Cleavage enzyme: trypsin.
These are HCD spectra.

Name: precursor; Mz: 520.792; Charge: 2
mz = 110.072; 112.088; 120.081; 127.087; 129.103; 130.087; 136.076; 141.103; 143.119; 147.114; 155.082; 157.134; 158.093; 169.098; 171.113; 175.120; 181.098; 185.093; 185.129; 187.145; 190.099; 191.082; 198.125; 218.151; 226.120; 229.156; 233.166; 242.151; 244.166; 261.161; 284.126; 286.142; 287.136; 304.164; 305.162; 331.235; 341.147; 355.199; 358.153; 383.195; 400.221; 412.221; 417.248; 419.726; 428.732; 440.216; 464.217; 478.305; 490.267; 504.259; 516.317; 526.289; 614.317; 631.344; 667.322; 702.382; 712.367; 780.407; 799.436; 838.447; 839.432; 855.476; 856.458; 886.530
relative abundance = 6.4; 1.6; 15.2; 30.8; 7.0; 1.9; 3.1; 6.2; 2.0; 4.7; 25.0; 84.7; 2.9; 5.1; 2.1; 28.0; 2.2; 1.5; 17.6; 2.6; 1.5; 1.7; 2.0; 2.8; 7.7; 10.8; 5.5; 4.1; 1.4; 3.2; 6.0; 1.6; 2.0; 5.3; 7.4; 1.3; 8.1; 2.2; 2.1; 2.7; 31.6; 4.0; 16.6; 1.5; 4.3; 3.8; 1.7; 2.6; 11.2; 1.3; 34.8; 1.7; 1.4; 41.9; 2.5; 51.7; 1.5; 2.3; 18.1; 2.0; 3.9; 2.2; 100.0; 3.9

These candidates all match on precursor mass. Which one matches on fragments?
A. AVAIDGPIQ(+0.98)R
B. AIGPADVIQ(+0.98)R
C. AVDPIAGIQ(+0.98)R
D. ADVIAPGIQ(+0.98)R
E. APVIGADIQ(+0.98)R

Select B (AIGPADVIQ(+0.98)R).

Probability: 0.99
Identified fragments: immonium R-NH3 = 112.088, int(GP-CO) = 127.087, int(PA-CO) = 141.103, int(IG-CO) = 143.119, int(GP) = 155.082, a2 = 157.134, y1-NH3 = 158.093, int(PA) = 169.098, int(IG) = 171.113, y1 = 175.120, b2 = 185.129, int(GPA) = 226.120, b3 = 242.151, int(PAD) = 284.126, int(ADV) = 286.142, y2-NH3 = 287.136, y2 = 304.164, int(GPAD) = 341.147, int(PADV) = 383.195, y7^2 = 400.221, y3 = 417.248, y8-H2O^2 = 419.726, y8^2 = 428.732, y4 = 516.317, y5-NH3 = 614.317, y5 = 631.344, y6 = 702.382, y7 = 799.436, y8-H2O = 838.447, y8-NH3 = 839.432, y8 = 856.458